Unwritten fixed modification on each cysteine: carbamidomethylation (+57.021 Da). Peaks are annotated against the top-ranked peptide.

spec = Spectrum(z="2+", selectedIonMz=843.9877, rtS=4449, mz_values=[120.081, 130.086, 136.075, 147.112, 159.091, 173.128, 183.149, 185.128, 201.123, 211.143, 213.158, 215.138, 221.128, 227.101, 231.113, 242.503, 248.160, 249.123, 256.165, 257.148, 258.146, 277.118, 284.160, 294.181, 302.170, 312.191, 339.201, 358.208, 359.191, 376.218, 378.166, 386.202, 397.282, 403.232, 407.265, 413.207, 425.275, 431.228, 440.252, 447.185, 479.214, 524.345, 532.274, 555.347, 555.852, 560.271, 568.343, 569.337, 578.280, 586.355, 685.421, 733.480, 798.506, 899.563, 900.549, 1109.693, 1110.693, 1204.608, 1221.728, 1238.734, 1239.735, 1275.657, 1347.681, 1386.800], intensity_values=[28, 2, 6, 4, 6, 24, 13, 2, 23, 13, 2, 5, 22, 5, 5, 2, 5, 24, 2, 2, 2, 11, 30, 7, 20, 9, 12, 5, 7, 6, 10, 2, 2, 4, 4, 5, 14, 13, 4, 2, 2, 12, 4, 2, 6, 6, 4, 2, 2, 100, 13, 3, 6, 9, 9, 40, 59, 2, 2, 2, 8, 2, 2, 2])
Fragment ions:
147.11	y1
248.16	y2
376.22	y3
586.36	y5
685.42	y6
798.51	y7
1109.69	y10
555.35	y10^2+
1238.73	y11
201.12	b2
302.17	b3
578.28	b5
130.09	y1-NH3
358.21	y3-H2O
359.19	y3-NH3
568.34	y5-H2O
284.16	b3-H2O
431.23	b4-H2O
560.27	b5-H2O
173.13	a2
183.15	int. PL-CO
211.14	int. PL
213.16	int. LV
215.14	int. LT
221.13	int. TF-CO
227.10	int. EP
231.11	int. TF-H2O
249.12	int. TF
277.12	int. FE
294.18	int. PLT-H2O
312.19	int. PLT
339.20	int. PIQ
378.17	int. TFE
425.28	int. PLTL
440.25	int. PIQT
524.35	int. PLTLV
120.08	F immonium
Hits:
- SLTFEPLTLVPIQTK | 99%
Chemical formula: C79H131N17O23
Calculated mass: 1685.9604 Da
Bonds covered: 10 of 14
From protein: Xaa-Pro aminopeptidase 1 (XPNPEP1, Q9NQW7)
Location: 556-570

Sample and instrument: The sample was prepared from Homo sapiens. Precursor fragmentation: HCD.